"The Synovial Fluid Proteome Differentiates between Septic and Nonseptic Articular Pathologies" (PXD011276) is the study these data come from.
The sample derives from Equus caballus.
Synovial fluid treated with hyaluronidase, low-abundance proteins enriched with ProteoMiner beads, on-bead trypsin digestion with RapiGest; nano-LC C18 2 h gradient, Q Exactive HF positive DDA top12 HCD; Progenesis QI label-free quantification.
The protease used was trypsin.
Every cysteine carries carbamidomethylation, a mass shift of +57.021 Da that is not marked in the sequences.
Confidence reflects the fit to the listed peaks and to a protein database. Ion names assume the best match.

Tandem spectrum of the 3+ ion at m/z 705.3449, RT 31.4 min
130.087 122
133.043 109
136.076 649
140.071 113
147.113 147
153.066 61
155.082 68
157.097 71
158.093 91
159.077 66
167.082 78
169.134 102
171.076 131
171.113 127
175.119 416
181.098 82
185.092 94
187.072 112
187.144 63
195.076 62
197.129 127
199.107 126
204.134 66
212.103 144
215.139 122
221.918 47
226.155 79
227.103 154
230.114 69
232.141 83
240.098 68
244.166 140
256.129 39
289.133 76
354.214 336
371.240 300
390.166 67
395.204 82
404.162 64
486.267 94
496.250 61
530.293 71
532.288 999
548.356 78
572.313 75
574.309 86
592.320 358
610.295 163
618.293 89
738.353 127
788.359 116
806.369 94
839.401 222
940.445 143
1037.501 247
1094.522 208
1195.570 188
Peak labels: y1 +R 175.119, y2 +G 232.141, y3 +Y 395.204, y4 +T 496.250, y5 +N 610.295, y6 +Q 738.353, y7 +T 839.401, y8 +T 940.445, y9 +P 1037.501, y10 +G 1094.522, y11 +T 1195.570, b2 +CK 289.133, b3 +D 404.162, b5 +TL 618.293, b7 +ST 806.369, y1-NH3 158.093, b7-H2O 788.359, a1 133.043, internal-TGP 256.129, immonium Y 136.076
Peptide: CKDTLSTITGPTTQNTYGR
Posterior probability: 99%
Other candidates: none
Molecular formula: C87H144N26O33S
Calculated mass: 2113.0110 Da
Source protein: Olfactomedin like 2B (OLFML2B, F6Z1C0)
Residues the ladder does not order: C1-K2, T4-L5, S6-T7